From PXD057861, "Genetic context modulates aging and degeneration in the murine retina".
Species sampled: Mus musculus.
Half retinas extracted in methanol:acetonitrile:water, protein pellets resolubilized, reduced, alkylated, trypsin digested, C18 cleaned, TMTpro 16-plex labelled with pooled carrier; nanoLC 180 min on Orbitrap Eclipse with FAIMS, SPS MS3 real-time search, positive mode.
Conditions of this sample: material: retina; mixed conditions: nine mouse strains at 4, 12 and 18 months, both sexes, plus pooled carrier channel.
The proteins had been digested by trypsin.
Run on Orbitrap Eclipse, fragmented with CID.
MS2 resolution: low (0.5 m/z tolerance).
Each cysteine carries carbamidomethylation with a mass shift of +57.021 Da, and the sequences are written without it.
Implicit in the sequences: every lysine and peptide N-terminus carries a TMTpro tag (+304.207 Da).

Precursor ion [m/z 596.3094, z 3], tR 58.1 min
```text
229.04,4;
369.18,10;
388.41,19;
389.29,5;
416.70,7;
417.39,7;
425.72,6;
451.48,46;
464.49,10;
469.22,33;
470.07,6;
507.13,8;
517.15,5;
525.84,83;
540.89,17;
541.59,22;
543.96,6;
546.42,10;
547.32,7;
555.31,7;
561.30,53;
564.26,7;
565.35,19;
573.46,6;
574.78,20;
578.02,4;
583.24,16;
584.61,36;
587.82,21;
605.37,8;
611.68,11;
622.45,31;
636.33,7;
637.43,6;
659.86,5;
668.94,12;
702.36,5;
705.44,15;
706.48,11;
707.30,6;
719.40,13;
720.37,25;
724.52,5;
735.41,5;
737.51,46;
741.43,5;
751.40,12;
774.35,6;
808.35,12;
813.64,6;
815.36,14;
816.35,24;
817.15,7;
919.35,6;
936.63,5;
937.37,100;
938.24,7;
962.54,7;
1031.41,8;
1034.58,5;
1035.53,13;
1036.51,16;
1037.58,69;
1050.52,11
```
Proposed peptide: AMEDGEIDGNK, confident
Elemental formula: C62[13C]14H125N15[15N]4O27S
Calculated mass: 1785.9064 Da
Error: -0.0 ppm
Bond coverage: 9 of 10
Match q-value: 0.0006
Protein: Nucleolin (Ncl, P09405)
Residues: 626-636
Protein's organism: Mus musculus
Observed mass: 1785.906 Da
Peptide ends: one end was not made by the enzyme
Order taken from the database: A1-M2
Peak identities:
y1	451.48
y2	565.35
y3	622.45
y4	737.51
y4++	369.18
y5++	425.72
y7	1036.51
b2	507.13
b3	636.33
b4	751.40
b5	808.35
b6	937.37
b6++	469.22
b7	1050.52
b7++	525.84
b8++	583.24
b9++	611.68
b10++	668.94
y3-NH3	605.37
y4-H2O	719.40
y4-NH3	720.37
y6-NH3	962.54
b10-H2O++	659.86
b6 M+1	938.24